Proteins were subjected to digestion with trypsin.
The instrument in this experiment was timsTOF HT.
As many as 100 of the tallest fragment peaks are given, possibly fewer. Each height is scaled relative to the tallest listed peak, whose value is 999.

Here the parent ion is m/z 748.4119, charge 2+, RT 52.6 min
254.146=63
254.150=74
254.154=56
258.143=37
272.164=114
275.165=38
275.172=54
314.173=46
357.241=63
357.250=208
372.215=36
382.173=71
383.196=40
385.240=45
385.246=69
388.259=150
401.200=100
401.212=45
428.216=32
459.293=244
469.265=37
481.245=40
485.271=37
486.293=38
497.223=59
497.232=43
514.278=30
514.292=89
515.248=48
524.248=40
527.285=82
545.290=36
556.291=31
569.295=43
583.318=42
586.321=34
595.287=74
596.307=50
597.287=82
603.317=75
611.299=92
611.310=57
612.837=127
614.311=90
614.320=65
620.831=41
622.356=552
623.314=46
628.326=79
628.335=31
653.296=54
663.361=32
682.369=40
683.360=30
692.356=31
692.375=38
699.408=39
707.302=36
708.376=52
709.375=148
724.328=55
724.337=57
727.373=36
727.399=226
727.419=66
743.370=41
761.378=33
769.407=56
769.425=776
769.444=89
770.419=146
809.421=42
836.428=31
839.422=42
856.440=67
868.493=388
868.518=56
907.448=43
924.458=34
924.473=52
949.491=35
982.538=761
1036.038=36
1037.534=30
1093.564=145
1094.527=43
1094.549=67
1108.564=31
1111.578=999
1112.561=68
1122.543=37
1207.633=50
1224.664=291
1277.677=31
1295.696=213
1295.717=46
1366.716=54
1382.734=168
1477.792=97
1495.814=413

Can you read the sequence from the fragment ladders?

The precursor ion (m/z 748.4119, charge 2+) has a neutral mass of 1494.809 Da.

y ladder from the C-terminus, baseline water + proton = 19.018:
y2 275.172: +256.154 = perhaps K + Q (order unknown)
y3 388.259: +113.087 = L/I
y4 459.293: +71.034 = A
y5 622.356: +163.063 = Y
y6 769.425: +147.069 = F
y7 868.493: +99.068 = V
y8 982.538: +114.045 = N
y9 1111.578: +129.040 = E
y10 1224.664: +113.086 = L/I
y11 1295.696: +71.032 = A
y12 1382.734: +87.038 = S
Remaining mass between the last y ion and MH+: 113.08 = L/I

Series: b; read from: N-terminus; start: a proton (1.007):
b ion 272.164: +271.157 = residues not identified by this step
b ion 385.246: +113.082 = L/I
b ion 514.292: +129.046 = E
b ion 628.326: +114.034 = N
b ion 727.399: +99.073 = V
b ion 1037.534: +310.135 = perhaps F + Y (order unknown)
b ion 1108.564: +71.030 = A
From the last b ion to the whole peptide (MH+, less water): 369.24 = residues not identified by this step

These singly charged ions give only part of the sequence: LSALENVFYAL[256.154 Da]. Mass does not tell L from I, so L stands for either.

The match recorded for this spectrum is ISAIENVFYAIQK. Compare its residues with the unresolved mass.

QK weighs 256.154, for the gap of 256.154.
The peptide's calculated mass is 1494.808 Da.

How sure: 99%
Ion assignments:
ion	m/z
y2 +QK	275.172
y3 +I	388.259
y4 +A	459.293
y5 +Y	622.356
y6 +F	769.425
y7 +V	868.493
y8 +N	982.538
y9 +E	1111.578
y9(2+)	556.291
y10 +I	1224.664
y10(2+)	612.837
y11 +A	1295.696
y12 +S	1382.734
b3 +ISA	272.164
b4 +I	385.246
b5 +E	514.292
b6 +N	628.326
b7 +V	727.399
b9 +FY	1037.534
b10 +A	1108.564
y2-NH3	258.143
y9-H2O	1093.564
y9-NH3	1094.549
y10-NH3	1207.633
y11-H2O	1277.677
y12-NH3(2+)	683.360
b3-H2O	254.150
b6-NH3	611.299
a4	357.250
a5	486.293
a7	699.408
precursor	1495.814
int(AIE)	314.173
int(FYA)	382.173
int(SAIE)	401.200
int(AIEN)	428.216
int(VFYA)	481.245
int(NVFY)	524.248